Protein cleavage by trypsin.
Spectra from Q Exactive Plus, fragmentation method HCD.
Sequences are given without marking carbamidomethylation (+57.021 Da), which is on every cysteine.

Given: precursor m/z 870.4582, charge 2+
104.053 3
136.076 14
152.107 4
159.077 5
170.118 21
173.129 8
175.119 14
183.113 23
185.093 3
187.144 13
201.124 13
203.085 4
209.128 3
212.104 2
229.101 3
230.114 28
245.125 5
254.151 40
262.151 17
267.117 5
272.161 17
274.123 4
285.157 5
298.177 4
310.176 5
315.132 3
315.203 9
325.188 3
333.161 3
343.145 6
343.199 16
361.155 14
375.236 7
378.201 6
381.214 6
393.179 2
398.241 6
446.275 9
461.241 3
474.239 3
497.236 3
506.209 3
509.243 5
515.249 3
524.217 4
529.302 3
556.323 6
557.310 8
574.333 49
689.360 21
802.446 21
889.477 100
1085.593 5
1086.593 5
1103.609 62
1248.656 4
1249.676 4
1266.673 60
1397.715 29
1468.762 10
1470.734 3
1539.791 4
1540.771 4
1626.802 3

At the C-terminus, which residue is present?
Arginine [R].

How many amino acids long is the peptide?
15 amino acid residues.

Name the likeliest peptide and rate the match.
ISAAMYK(hib)SLDQAISR
Estimated confidence: 90%

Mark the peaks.
104.05 is M immonium; 136.08 is Y immonium; 159.08 is internal SA; 173.13 is a2; 175.12 is y1; 183.11 is b2-H2O; 201.12 is b2; 203.09 is internal AM; 212.10 is internal SAA-H2O; 230.11 is internal SAA; 245.13 is y2-NH3; 254.15 is b3-H2O; 262.15 is y2; 272.16 is b3; 274.12 is internal AAM; 315.13 is internal DQA; 315.20 is a4; 325.19 is b4-H2O; 343.20 is b4; 361.16 is internal SAAM; 375.24 is y3; 378.20 is internal YK(hib); 446.28 is y4; 474.24 is b5; 509.24 is internal MYK(hib); 556.32 is y5-H2O; 557.31 is y5-NH3; 574.33 is y5; 689.36 is y6; 802.45 is y7; 889.48 is y8; 1085.59 is y9-H2O; 1086.59 is y9-NH3; 1103.61 is y9; 1248.66 is y10-H2O; 1266.67 is y10; 1397.72 is y11; 1468.76 is y12; 1539.79 is y13

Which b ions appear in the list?
b2, b3, b4 and b5.

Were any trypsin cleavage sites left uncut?
Count: 0.